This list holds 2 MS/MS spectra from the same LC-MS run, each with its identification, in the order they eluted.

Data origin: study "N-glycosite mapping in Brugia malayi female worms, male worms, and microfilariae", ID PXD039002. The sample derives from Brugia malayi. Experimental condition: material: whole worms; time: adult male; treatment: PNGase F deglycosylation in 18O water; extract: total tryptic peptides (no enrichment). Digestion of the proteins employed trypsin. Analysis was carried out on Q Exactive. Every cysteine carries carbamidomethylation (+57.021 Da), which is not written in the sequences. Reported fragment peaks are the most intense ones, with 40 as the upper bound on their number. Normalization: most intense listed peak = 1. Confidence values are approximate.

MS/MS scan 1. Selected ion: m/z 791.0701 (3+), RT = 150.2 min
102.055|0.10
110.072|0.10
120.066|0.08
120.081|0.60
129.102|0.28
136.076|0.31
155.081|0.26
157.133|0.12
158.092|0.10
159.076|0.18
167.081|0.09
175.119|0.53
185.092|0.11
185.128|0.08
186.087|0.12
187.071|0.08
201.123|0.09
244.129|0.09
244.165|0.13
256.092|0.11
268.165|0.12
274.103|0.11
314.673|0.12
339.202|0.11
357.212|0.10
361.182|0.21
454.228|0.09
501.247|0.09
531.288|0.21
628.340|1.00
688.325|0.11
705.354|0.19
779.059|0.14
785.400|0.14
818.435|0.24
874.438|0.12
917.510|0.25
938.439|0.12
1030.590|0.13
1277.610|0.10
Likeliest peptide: KDLYANIVLSGGTTM(+15.99)YPGIADR 99%
Chemical formula: C104H167N27O34S | Theoretical neutral mass: 2370.1889 Da | Share of listed intensity explained: 73% | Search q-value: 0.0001 | Precursor neutral mass: 2370.188 Da | Order not shown by the fragments: K1-D2, Y4-N6, S10-T14, M15-Y16, G18-I19, A20-D21
Fragment assignments:
- immonium Y, 136.076
- PG internal, 155.081
- IA-CO internal, 157.133
- y1-NH3, 158.092
- GT internal, 159.076
- y1, 175.119
- IA internal, 185.128
- AN internal, 186.087
- AD internal, 187.071
- LS internal, 201.123
- b2, 244.129
- PGI internal, 268.165
- y6 2+, 314.673
- b3-H2O, 339.202
- b3, 357.212
- y3, 361.182
- PGIAD internal, 454.228
- y5, 531.288
- y6, 628.340
- b6-NH3, 688.325
- b6, 705.354
- prec-NH3 3+, 785.400
- b7, 818.435
- y8-CH4SO, 874.438
- b8, 917.510
- y8, 938.439
- b9, 1030.590
- y13-CH4SO, 1277.610

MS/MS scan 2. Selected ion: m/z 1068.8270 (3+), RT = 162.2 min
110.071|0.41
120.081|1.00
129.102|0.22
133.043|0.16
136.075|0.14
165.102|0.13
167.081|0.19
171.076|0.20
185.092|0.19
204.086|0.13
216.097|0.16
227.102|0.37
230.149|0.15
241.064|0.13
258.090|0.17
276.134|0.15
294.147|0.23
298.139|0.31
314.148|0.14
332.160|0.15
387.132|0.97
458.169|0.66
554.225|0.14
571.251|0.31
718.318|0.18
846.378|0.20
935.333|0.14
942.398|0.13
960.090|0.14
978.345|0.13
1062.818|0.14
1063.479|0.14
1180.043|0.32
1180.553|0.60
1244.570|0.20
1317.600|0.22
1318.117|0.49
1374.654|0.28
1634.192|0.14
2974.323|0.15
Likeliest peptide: CPEALFQPSFLGMESTGIHETTYNSIM(+15.99)K 85%
Chemical formula: C140H214N34O46S3 | Theoretical neutral mass: 3203.4614 Da | Share of listed intensity explained: 73% | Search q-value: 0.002 | Precursor neutral mass: 3203.459 Da | Order not shown by the fragments: C1-P2, P8-I26, M27-K28
Fragment assignments:
- immonium H, 110.071
- immonium F, 120.081
- y1-H2O, 129.102
- a1, 133.043
- immonium Y, 136.075
- PS-H2O internal, 167.081
- PS internal, 185.092
- PE internal, 227.102
- y2-CH4SO, 230.149
- b2, 258.090
- y2-H2O, 276.134
- y2, 294.147
- PEA internal, 298.139
- PSF-H2O internal, 314.148
- PSF internal, 332.160
- b3, 387.132
- b4, 458.169
- b5, 571.251
- b6, 718.318
- b7, 846.378
- prec-H2O 3+, 1062.818
- y21 2+, 1180.043
- y21 2+ iso1, 1180.553
- y23 2+, 1317.600